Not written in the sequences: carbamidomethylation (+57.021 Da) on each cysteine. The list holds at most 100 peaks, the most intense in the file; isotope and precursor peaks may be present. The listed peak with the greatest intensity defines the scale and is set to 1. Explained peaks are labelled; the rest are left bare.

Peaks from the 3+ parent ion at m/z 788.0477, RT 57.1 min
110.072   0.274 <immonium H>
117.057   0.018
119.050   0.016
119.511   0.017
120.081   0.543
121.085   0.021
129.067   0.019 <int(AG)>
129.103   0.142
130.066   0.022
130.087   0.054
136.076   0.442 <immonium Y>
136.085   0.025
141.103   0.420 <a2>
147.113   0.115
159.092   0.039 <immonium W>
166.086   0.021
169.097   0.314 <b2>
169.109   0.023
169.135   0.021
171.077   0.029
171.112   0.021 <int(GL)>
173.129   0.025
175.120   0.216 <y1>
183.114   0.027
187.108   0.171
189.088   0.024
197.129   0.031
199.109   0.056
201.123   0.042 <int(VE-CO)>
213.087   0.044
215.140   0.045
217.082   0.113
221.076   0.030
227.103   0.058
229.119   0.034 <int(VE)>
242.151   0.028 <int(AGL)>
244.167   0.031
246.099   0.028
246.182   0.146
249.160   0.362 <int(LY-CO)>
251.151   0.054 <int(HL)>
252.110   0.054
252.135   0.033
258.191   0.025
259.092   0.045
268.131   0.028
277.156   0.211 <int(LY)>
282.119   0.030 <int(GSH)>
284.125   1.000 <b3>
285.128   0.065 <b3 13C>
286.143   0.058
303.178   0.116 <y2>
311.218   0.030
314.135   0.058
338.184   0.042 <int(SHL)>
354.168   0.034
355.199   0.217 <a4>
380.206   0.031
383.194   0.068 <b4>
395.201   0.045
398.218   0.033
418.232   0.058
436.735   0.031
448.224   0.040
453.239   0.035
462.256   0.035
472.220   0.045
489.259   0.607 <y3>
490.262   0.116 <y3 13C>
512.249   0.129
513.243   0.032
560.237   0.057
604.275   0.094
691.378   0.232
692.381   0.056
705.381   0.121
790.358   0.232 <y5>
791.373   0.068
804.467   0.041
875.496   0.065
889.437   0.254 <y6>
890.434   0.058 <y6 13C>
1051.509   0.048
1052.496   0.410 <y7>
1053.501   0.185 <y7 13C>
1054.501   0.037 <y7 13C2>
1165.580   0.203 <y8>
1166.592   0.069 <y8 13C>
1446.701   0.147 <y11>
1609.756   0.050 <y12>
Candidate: PADVEAGLYGSHLYVWDWQR (confidence 0.99)
Modifications: none
Chemical formula: C110H152N28O31
Calculated mass: 2361.1178 Da
Precursor error: +1.5 ppm
Share of listed intensity explained: 64%
Cleavages seen: 12 of 19
Protein match: Methanethiol oxidase (SELENBP1, Q13228)
Species: Homo sapiens
Observed mass: 2361.121 Da

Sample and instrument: Species of origin: Homo sapiens. The fragments were produced by HCD.